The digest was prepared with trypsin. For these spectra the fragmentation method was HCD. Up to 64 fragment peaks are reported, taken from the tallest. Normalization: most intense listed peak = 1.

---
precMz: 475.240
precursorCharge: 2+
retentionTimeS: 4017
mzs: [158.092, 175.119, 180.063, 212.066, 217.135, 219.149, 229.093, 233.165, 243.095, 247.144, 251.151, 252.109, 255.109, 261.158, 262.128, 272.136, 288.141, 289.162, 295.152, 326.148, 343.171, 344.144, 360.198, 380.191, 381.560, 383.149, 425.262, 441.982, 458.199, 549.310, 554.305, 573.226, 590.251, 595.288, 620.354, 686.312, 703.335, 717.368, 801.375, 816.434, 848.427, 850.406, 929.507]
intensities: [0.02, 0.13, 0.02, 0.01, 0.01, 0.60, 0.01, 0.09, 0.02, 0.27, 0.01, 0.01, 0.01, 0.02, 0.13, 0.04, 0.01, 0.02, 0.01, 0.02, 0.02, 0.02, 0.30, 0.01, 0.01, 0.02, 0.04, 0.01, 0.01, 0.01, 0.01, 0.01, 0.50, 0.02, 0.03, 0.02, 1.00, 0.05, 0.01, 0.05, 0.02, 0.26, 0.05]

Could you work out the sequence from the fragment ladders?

The precursor's neutral mass is 948.465 Da, given m/z 475.240 and charge 2+.

y series from the C-terminal end, starting value H2O + H+ (19.018):
y1 175.119: +156.101 = R
y2 289.162: +114.043 = N
y3 360.198: +71.036 = A
y5 590.251: +230.053 = a gap consistent with D + D
y6 703.335: +113.084 = L/I
y7 850.406: +147.071 = F
Last y ion to whole peptide (MH+): 99.07 = V

Result: VFL(230.053 Da)ANR, incomplete where a mass is shown. I and L are not distinguished.

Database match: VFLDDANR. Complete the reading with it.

The gap of 230.053 is DD, calculated 230.054.
Calculated mass 948.466 Da; observed 948.465 Da.

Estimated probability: 99%
Peak assignments: 703.335 -> y6 | 219.149 -> a2 | 590.251 -> y5 | 360.198 -> y3 | 247.144 -> b2 | 850.406 -> y7 | 175.119 -> y1 | 233.165 -> internal-FL-CO | 272.136 -> y2-NH3 | 261.158 -> internal-FL | 344.144 -> internal-LDD | 158.092 -> y1-NH3 | 343.171 -> y3-NH3 | 686.312 -> y6-NH3 | 289.162 -> y2 | 573.226 -> y5-NH3 | 458.199 -> y4-NH3